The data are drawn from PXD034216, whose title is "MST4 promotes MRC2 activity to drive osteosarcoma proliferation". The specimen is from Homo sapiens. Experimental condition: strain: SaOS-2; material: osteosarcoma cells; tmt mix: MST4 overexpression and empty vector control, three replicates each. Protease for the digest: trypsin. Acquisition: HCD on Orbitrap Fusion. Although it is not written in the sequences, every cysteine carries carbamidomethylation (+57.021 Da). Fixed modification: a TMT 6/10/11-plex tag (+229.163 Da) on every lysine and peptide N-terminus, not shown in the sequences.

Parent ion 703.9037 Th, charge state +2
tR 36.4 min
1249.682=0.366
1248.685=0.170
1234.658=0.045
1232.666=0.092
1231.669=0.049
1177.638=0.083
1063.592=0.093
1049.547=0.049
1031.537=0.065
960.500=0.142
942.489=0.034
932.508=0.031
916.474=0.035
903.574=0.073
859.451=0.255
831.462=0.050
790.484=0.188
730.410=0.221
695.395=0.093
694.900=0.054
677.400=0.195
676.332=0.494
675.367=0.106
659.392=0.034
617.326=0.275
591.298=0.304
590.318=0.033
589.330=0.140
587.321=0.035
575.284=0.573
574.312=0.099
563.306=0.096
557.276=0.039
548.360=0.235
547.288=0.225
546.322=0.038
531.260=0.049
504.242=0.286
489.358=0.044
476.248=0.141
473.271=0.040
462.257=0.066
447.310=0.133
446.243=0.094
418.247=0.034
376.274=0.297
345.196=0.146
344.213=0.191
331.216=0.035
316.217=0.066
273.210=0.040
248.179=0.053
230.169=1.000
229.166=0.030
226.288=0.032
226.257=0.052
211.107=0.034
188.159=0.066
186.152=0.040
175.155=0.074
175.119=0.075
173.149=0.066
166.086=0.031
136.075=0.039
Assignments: 376.274: y1 | 447.310: y2 | 548.360: y3 | 677.400: y4 | 790.484: y5 | 903.574: y6 | 1063.592: y7 | 344.213: b1 | 504.242: b2 | 617.326: b3 | 730.410: b4 | 859.451: b5 | 960.500: b6 | 1031.537: b7 | 659.392: y4-H2O | 942.489: b6-H2O | 316.217: a1 | 476.248: a2 | 589.330: a3 | 831.462: a5 | 932.508: a6 | 694.900: p-H2O++ | 695.395: p-NH3++ | 230.169: tag ion
Call: NCLLETAK
How sure: 0.99
Also possible: n/a
Modified residues: only the fixed ones
Formula: C55[13C]8H109N13[15N]2O18S
Calculated monoisotopic mass: 1405.8005 Da
Share of listed intensity explained: 51%
Bonds covered: 7 of 7
Organism: Homo sapiens
Measured neutral mass: 1405.793 Da